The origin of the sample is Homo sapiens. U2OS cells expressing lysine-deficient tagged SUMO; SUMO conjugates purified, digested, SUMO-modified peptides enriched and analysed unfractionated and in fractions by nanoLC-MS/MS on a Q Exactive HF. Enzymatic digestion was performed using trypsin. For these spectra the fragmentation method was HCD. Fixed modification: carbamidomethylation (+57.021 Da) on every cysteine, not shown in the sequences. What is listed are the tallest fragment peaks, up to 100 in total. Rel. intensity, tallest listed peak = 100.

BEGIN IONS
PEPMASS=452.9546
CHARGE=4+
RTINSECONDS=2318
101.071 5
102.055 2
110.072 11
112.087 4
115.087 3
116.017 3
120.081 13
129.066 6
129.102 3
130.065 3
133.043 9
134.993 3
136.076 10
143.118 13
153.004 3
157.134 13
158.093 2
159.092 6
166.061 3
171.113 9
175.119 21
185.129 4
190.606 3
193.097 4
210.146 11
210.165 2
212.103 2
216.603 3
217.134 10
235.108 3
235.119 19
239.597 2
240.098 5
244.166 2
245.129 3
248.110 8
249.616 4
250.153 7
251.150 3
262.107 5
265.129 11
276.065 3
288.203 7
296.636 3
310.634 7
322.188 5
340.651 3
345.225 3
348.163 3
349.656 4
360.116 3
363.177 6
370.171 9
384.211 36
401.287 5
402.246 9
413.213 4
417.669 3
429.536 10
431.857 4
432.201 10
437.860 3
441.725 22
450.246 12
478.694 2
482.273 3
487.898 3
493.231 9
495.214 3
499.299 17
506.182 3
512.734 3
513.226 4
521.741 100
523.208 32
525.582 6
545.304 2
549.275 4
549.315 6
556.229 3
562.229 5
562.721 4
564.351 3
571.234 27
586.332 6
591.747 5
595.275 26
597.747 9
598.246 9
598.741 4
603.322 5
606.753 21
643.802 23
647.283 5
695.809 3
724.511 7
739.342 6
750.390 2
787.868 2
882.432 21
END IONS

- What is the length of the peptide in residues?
  Residue count: 14.

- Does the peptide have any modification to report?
  The answer is no.

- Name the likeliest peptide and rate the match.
  PHQCPFCDFSTTRR, probability 99%

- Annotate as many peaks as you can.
  175.119 y1
384.211 y6(2+)
441.725 y7(2+)
521.741 y8(2+)
348.163 y8(3+)
595.275 y9(2+)
643.802 y10(2+)
429.536 y10(3+)
235.119 b2
363.177 b3
523.208 b4
262.107 b4(2+)
310.634 b5(2+)
158.093 y1-NH3
603.322 y5-NH3
750.390 y6-NH3
512.734 y8-H2O(2+)
513.226 y8-NH3(2+)
506.182 b4-NH3
495.214 a4
217.134 int. PF-CO
235.108 int. FS
245.129 int. PF
276.065 int. CD
101.071 Q immonium
110.072 H immonium
112.087 R-NH3 immonium
120.081 F immonium
133.043 C(cam) immonium

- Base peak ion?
  The peak at m/z 521.741 is y8(2+): the last 8 residues (CDFSTTRR), charge 2+.

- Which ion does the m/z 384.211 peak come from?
  What appears at m/z 384.211 is y6(2+), namely the last 6 residues (FSTTRR), charge 2+.

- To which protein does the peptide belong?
  Zinc finger protein 142 (ZNF142, P52746), residues 1199 to 1212.

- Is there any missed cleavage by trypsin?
  Total missed: 1 (after R13).